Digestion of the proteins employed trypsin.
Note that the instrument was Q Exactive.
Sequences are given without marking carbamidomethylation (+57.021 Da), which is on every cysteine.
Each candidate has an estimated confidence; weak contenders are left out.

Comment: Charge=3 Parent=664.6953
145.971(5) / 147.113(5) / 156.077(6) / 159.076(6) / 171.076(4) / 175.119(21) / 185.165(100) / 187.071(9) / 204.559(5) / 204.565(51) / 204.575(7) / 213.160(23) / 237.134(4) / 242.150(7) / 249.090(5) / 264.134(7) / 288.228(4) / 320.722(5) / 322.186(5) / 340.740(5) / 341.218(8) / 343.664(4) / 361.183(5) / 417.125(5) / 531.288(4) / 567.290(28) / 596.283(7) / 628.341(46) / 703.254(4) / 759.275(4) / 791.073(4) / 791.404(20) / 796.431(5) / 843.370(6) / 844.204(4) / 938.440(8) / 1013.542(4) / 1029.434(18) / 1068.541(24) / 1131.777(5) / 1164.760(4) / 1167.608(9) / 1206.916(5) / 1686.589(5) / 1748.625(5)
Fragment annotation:
147.113: y1
185.165: a2
213.160: b2
322.186: int LAH
341.218: b3
567.290: y5
796.431: y7
1068.541: y10
1167.608: y11
Shortlist:
1. VIQYLAHVSGQTKPGEHK (high, 90%)
Modifications: none
Matched intensity: 40%
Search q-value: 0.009
Residues the ladder does not order: V1-I2, Y4-H7, S9-Q11, T12-K13, P14-H17